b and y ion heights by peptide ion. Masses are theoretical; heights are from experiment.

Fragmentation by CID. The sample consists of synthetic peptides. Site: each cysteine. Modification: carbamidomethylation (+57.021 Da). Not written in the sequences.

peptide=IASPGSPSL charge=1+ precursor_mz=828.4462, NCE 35
272.160 1 b3
316.187 6 y3
369.213 1 b4
403.219 4 y4
426.235 2 b5
460.240 1 y5
513.267 16 b6
557.293 100 y6
610.320 1 b7
644.325 43 y7
697.352 5 b8
715.362 7 y8

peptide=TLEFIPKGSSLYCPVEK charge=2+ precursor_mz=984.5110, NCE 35
276.155 1 y2
344.182 5 b3
375.224 1 y3
472.277 8 y4
487.271 1 b9++
491.250 9 b4
498.247 1 y8++
530.787 1 b10++
570.274 2 y10++
587.329 1 b11++
604.334 5 b5
632.307 5 y5
634.321 1 y11++
682.848 16 y12++
701.387 1 b6
739.390 3 y13++
748.876 3 b13++
795.371 5 y6
797.403 1 b14++
812.924 4 y14++
829.482 1 b7
877.445 8 y15++
886.503 2 b8
908.455 4 y7
911.458 2 b16++
973.535 1 b9
995.487 2 y8
1060.567 1 b10
1082.519 3 y9
1139.540 13 y10
1173.651 1 b11
1267.635 3 y11
1336.715 3 b12
1364.688 100 y12
1477.772 4 y13
1496.745 5 b13
1593.798 1 b14
1624.840 1 y14
1692.867 1 b15
1753.883 1 y15
1821.909 2 b16

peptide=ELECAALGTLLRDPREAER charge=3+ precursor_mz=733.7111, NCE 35
243.134 1 b2
304.162 1 y2
330.675 1 y5++
372.177 1 b3
375.199 2 y3
379.201 100 y6++
436.715 1 y7++
504.241 3 y4
532.207 1 b4
571.307 1 y9++
603.244 1 b5
660.342 1 y5
664.356 1 b12++
674.281 1 b6
706.884 2 y12++
721.869 1 b13++
757.395 1 y6
763.426 1 y13++
770.395 1 b14++
787.365 1 b7
798.944 1 y14++
834.463 2 y15++
844.387 3 b8
848.446 1 b15++
872.422 1 y7
912.967 1 b16++
914.478 1 y16++
945.435 1 b9
948.486 1 b17++
979.000 3 y17++
1013.007 5 b18++
1028.523 1 y8
1035.542 1 y18++
1058.519 1 b10
1141.607 1 y9
1171.603 1 b11
1254.691 1 y10
1327.704 1 b12
1442.731 30 b13

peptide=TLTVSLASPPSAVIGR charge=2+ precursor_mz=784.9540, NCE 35
232.140 2 y2
316.187 1 b3
345.224 3 y3
415.255 1 b4
442.253 1 y9++
444.293 2 y4
502.287 1 b5
515.330 1 y5
534.314 1 y11++
577.830 1 y12++
602.362 1 y6
615.371 4 b6
627.364 1 y13++
677.888 3 y14++
686.408 8 b7
699.415 2 y7
773.440 16 b8
796.468 100 y8
870.493 1 b9
883.500 63 y9
954.537 33 y10
967.546 1 b10
1054.578 1 b11
1067.621 5 y11
1125.615 1 b12
1154.653 9 y12
1224.683 4 b13
1253.721 1 y13
1337.767 7 b14
1354.769 1 y14
1394.789 1 b15

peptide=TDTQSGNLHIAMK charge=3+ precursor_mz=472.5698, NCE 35
147.113 2 y1
175.099 2 y3++
217.082 13 b2
278.153 1 y2
300.170 2 y5++
318.130 2 b3
349.190 2 y3
356.712 1 y6++
413.734 3 y7++
442.245 8 y8++
446.188 4 b4
462.274 4 y4
477.717 1 b9++
485.761 23 y9++
533.220 2 b5
534.259 1 b10++
549.790 12 y10++
569.778 19 b11++
590.242 2 b6
599.333 6 y5
600.314 100 y11++
635.298 2 b12++
657.827 10 y12++
704.285 1 b7
712.417 1 y6
817.369 1 b8
826.460 1 y7
883.482 1 y8
970.514 2 y9

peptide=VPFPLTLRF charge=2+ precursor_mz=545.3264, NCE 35
166.086 1 y1
197.128 9 b2
268.663 1 y4++
322.187 1 y2
325.205 1 y5++
344.197 17 b3
373.732 26 y6++
435.271 4 y3
441.250 1 b4
447.266 64 y7++
462.787 6 b8++
495.792 57 y8++
536.319 7 y4
554.334 1 b5
649.403 13 y5
655.381 1 b6
746.456 100 y6
768.465 1 b7
893.524 29 y7
924.567 1 b8
990.577 4 y8

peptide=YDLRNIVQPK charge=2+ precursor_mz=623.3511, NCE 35
244.166 11 y2
279.098 1 b2
292.692 1 y5++
331.666 1 b5++
349.713 1 y6++
372.224 1 y3
388.208 1 b6++
392.182 1 b3
427.764 1 y7++
437.743 1 b7++
471.293 1 y4
484.306 100 y8++
501.772 1 b8++
541.819 1 y9++
548.283 1 b4
550.298 1 b9++
584.377 1 y5
662.326 1 b5
698.420 1 y6
775.410 2 b6
854.521 1 y7
874.478 8 b7
967.605 1 y8
1002.537 27 b8
1082.632 1 y9
1099.589 1 b9

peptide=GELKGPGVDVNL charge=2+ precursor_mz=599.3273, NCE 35
187.071 8 b2
246.145 38 y2
300.155 15 b3
320.177 1 b7++
345.213 12 y3
369.711 2 b8++
427.224 5 b9++
428.250 13 b4
449.753 1 y9++
460.240 43 y4
476.759 8 b10++
485.272 8 b5
506.295 100 y10++
533.780 85 b11++
559.309 4 y5
570.817 5 y11++
582.325 32 b6
616.330 2 y6
639.346 6 b7
713.383 9 y7
738.414 97 b8
770.404 52 y8
853.441 29 b9
898.499 35 y9
952.510 71 b10
1011.583 11 y10
1066.553 5 b11

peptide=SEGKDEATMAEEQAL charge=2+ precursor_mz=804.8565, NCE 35
274.103 1 b3
331.198 7 y3
359.156 1 b7++
402.198 3 b4
460.240 10 y4
475.200 1 b9++
517.225 17 b5
575.240 5 b11++
589.283 24 y5
639.761 13 b12++
646.268 24 b6
660.320 50 y6
668.308 3 y12++
696.819 29 y13++
703.791 46 b13++
717.305 57 b7
739.309 100 b14++
761.341 14 y14++
791.360 24 y7
818.353 37 b8
892.408 36 y8
949.393 85 b9
963.445 14 y9
1020.430 68 b10
1092.488 5 y10
1149.473 41 b11
1207.515 3 y11
1278.515 22 b12
1335.610 1 y12
1392.631 4 y13
1406.574 7 b13
1477.611 1 b14

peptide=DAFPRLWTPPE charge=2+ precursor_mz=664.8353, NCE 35
187.071 1 b2
245.113 15 y2
294.150 1 b5++
334.140 3 b3
342.166 75 y3
431.193 1 b4
443.214 14 y4
449.743 1 y7++
494.256 1 b8++
498.269 8 y8++
542.782 4 b9++
571.803 11 y9++
587.294 1 b5
591.309 4 b10++
607.322 1 y10++
629.293 1 y5
700.378 2 b6
742.377 1 y6
886.457 21 b7
898.478 1 y7
987.505 100 b8
995.531 18 y8
1084.557 1 b9
1142.599 1 y9
1181.610 1 b10

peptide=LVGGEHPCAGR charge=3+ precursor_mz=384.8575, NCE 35
175.119 1 y1
213.160 10 b2
270.181 1 b3
280.634 1 y5++
297.156 1 b6++
303.178 1 y3
327.203 1 b4
345.682 1 b7++
349.164 1 y6++
413.685 1 y7++
425.697 1 b8++
442.196 1 y8++
456.245 1 b5
470.706 100 y9++
489.727 1 b10++
520.241 7 y10++
560.261 1 y5
593.304 1 b6

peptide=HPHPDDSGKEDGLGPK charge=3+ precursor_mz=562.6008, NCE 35
235.119 60 b2
236.150 5 y5++
244.166 1 y2
301.187 3 y3
350.146 2 b6++
358.185 1 y7++
372.178 1 b3
393.662 1 b7++
414.271 1 y4
422.173 3 b8++
422.232 3 y8++
450.743 2 y9++
469.231 1 b4
471.293 7 y5
486.220 5 b9++
494.259 100 y10++
550.741 53 b10++
551.772 32 y11++
584.258 4 b5
586.320 4 y6
609.286 1 y12++
636.766 1 b12++
657.812 77 y13++
693.308 2 b13++
699.284 12 b6
715.362 13 y7
721.818 10 b14++
726.342 99 y14++
770.345 2 b15++
774.868 44 y15++
786.317 2 b7
843.338 2 b8
843.457 2 y8
900.479 1 y9
971.433 1 b9
987.511 2 y10
1102.537 2 y11
1217.564 6 y12
1314.617 2 y13